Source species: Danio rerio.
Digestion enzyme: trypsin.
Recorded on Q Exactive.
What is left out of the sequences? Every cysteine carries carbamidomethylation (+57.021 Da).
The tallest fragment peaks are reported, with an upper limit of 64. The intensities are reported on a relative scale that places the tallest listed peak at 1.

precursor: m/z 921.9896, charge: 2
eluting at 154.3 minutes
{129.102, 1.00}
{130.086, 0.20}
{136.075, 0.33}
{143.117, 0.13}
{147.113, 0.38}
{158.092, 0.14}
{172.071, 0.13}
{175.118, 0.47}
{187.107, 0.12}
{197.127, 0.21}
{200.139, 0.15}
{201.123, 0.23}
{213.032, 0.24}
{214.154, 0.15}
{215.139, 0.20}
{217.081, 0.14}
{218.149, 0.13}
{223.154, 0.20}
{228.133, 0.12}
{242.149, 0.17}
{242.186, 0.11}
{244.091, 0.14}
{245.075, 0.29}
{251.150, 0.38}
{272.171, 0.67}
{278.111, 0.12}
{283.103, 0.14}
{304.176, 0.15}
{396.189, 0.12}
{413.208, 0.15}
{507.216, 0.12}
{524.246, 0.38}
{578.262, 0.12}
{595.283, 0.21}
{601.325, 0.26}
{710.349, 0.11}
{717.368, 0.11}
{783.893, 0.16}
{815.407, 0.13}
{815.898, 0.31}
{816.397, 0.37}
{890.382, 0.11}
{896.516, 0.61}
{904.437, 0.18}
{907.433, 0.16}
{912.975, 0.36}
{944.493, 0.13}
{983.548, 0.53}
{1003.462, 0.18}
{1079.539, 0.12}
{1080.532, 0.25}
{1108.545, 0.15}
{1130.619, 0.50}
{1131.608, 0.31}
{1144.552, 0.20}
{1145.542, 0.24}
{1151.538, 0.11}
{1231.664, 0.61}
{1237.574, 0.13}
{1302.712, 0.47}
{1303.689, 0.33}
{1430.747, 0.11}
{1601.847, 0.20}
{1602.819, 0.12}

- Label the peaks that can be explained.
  [(175.12, "y1"), (272.17, "y2"), (601.33, "y5"), (896.52, "y8"), (983.55, "y9"), (1130.62, "y10"), (1231.66, "y11"), (1302.71, "y12"), (1430.75, "y13"), (242.15, "b2"), (413.21, "b4"), (158.09, "y1-NH3"), (396.19, "b4-NH3"), (524.25, "b5-NH3"), (595.28, "b6-NH3"), (214.15, "a2"), (912.98, "precursor-H2O++")]

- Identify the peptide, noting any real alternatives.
  QLGNQATFSPVVTVEPR 0.99

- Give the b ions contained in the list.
  b2 and b4.

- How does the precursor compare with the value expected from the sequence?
  By calculation the m/z is 921.9891, which means an error of +0.6 ppm.

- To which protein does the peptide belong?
  Ankyrin-1 (ank1b, A0A8M9PR23), residues 1203 to 1219.